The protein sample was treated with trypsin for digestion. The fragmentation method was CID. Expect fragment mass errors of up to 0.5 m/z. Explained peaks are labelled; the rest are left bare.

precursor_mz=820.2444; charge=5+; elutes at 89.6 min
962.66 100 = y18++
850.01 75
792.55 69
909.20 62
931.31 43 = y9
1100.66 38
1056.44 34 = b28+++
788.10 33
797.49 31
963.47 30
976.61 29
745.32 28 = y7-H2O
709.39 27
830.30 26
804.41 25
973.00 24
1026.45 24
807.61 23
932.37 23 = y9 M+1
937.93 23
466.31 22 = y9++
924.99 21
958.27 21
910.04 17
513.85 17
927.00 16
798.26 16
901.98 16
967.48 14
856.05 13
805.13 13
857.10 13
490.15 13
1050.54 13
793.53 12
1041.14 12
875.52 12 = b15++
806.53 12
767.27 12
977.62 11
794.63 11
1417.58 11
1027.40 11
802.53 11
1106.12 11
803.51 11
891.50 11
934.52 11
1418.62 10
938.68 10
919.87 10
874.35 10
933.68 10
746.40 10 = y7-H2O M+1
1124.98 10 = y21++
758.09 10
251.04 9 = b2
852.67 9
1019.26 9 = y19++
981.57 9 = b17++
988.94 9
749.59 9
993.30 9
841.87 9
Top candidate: LHVDPENFRLLGNMIVIVLGHHLGKDFTPAAQAAFQK
Reliability: good, 90%
PTMs: none
Molecular formula: C188H294N52O49S
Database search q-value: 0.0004
Order not shown by the fragments: L1-H2, V3-I15, G20-T28, P29-K37